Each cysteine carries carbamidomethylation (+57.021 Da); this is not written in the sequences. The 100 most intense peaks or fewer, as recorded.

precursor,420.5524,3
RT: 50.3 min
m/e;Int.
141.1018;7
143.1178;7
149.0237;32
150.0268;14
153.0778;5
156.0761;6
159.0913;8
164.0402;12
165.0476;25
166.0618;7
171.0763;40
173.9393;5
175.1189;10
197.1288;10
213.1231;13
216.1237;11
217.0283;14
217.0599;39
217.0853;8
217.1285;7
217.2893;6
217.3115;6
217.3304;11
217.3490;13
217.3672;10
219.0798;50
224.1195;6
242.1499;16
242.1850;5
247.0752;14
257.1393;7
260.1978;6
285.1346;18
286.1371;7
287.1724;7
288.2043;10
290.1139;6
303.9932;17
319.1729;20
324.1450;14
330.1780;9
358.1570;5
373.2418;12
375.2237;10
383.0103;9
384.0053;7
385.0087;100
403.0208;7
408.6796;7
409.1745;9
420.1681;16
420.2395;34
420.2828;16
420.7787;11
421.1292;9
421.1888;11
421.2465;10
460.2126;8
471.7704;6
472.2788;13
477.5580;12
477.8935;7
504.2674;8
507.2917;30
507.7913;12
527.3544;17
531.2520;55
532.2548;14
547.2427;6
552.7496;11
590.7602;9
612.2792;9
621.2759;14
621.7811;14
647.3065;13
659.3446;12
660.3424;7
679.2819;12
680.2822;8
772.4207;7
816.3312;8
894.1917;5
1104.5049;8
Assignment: DMAGLLKPDSGR - firm, 99%
Modifications: none | Calculated monoisotopic mass: 1258.6340 Da | Error: +1.1 ppm | Cleavages seen: 7 of 11 | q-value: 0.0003 | Source protein: Pyruvate carboxylase (pcxa, A0A0R4IFJ4) | Protein's organism: Danio rerio | Precursor neutral mass: 1258.635 Da | Order taken from the database: D1-M2, G4-L5, P8-D9, S10-G11
Interpreted peaks: y1 175.1189; a2 219.0798; internal-AGL 242.1499; b2 247.0752; a3 290.1139; y3 319.1729; y6 2+ 330.1780; y9 2+ 471.7704; y10 2+ 507.2917; y10 2+ isotope 507.7913; y5 531.2520; y5 isotope 532.2548; y6 659.3446; y6 isotope 660.3424; y7 772.4207

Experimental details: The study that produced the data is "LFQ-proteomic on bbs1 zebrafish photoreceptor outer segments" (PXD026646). In terms of species, the sample is from Danio rerio. Sample conditions: material: photoreceptor outer segments (retina); genotype: bbs1 knockout; time: adult, 5 months; extract: sucrose gradient enriched outer segments. The proteins underwent trypsin digestion. The spectra come from Q Exactive HF, and fragmentation was by HCD.